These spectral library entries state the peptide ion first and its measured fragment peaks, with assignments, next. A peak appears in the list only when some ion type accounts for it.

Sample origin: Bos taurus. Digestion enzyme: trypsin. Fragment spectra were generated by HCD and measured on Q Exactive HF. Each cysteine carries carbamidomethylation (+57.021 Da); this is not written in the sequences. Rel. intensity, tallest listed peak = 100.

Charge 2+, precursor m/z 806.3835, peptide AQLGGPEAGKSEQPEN
[
183.076		23.1 = b2-NH3
199.107		17.4 = internal PE-CO
200.103		76.3 = b2
201.086		9.7 = internal EA
227.103		50.9 = internal PE
244.092		16.9 = y2-H2O
262.103		5.6 = y2
298.138		7.1 = internal PEA
313.187		11.5 = b3
341.145		8.0 = y3-H2O
342.130		11.4 = y3-NH3
353.182		5.8 = b4-NH3
359.156		100.0 = y3
370.206		5.6 = b4
427.230		4.4 = b5
469.200		4.0 = y4-H2O
653.332		5.0 = b7
724.360		6.2 = b8
888.398		11.2 = y8
941.428		14.1 = y9-H2O
959.426		5.1 = y9
1125.546		6.2 = b12
1168.513		6.9 = y11-NH3
1185.534		10.9 = y11
1242.554		13.0 = y12
1253.606		26.3 = b13
1299.586		17.6 = y13
]
ID confidence: 0.99